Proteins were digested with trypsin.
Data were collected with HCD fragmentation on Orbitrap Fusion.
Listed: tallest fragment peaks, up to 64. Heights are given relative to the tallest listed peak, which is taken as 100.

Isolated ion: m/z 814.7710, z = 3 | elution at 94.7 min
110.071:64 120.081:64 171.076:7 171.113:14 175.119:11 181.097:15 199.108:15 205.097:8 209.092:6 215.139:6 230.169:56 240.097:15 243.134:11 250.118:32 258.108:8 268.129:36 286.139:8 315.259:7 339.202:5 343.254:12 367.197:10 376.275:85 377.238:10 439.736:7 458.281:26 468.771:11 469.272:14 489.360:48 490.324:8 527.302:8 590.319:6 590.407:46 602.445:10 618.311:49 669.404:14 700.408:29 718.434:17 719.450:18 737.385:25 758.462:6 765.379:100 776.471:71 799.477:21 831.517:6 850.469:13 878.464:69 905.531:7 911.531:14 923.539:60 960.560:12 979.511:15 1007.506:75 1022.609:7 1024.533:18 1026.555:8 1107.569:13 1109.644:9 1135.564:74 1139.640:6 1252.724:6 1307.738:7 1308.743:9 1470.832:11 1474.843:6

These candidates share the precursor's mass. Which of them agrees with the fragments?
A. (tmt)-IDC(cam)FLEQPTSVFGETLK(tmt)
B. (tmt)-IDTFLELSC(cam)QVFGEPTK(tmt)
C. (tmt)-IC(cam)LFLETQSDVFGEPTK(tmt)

Chosen: A ((tmt)-IDC(cam)FLEQPTSVFGETLK(tmt)). Matches (b and y ions) = 16 for A, 3 for B and 2 for C.

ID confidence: 99%
Peak annotations: 376.275 (y1), 489.360 (y2), 590.407 (y3), 719.450 (y4), 776.471 (y5), 923.539 (y6), 1022.609 (y7), 1109.644 (y8), 1307.738 (y10), 343.254 (b1), 458.281 (b2), 618.311 (b3), 765.379 (b4), 878.464 (b5), 1007.506 (b6), 1135.564 (b7), 758.462 (y5-H2O), 905.531 (y6-H2O), 315.259 (a1), 590.319 (a3), 737.385 (a4), 850.469 (a5), 979.511 (a6), 1107.569 (a7), 171.113 (int. PT-CO), 181.097 (int. PT-H2O), 199.108 (int. PT), 205.097 (int. FG), 215.139 (int. TL), 240.097 (int. EQ-H2O), 243.134 (int. LE), 258.108 (int. EQ), 268.129 (int. PTS-H2O), 286.139 (int. PTS), 120.081 (immonium F), 230.169 (intact tag), 1308.743 (y10 13C)